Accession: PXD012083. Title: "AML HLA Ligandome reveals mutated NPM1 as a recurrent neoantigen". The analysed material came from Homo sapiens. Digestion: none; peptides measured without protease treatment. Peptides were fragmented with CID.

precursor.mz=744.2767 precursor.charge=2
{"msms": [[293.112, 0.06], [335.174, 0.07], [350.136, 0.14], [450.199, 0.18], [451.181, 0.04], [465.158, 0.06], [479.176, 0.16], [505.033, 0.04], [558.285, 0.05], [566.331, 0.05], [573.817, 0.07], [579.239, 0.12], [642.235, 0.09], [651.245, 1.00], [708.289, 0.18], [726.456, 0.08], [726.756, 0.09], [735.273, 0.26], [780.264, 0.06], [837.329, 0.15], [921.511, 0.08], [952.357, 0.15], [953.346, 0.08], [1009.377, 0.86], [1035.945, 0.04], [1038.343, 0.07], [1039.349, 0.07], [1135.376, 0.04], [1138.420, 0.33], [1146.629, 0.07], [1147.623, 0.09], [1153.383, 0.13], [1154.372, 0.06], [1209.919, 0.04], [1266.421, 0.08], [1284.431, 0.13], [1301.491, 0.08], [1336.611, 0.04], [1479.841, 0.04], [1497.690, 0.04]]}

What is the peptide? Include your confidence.
GEYEGDEEEDMGK
P(correct): 99%

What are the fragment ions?
- 293.112: int(EY)
- 335.174: y3
- 350.136: b3
- 450.199: y4
- 451.181: a4
- 465.158: int(YEGD)
- 479.176: b4
- 579.239: y5
- 642.235: y11-H2O^2
- 651.245: y11^2
- 708.289: y6
- 735.273: precursor-H2O^2
- 780.264: b7
- 837.329: y7
- 952.357: y8
- 1009.377: y9
- 1038.343: b9
- 1039.349: b9+i
- 1135.376: b10-H2O
- 1138.420: y10
- 1153.383: b10
- 1266.421: b11-H2O
- 1284.431: b11
- 1301.491: y11

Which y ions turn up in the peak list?
y3, y4, y5, y6, y7, y8, y9, y10 and y11.

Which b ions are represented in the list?
b3, b4, b7, b9, b10 and b11.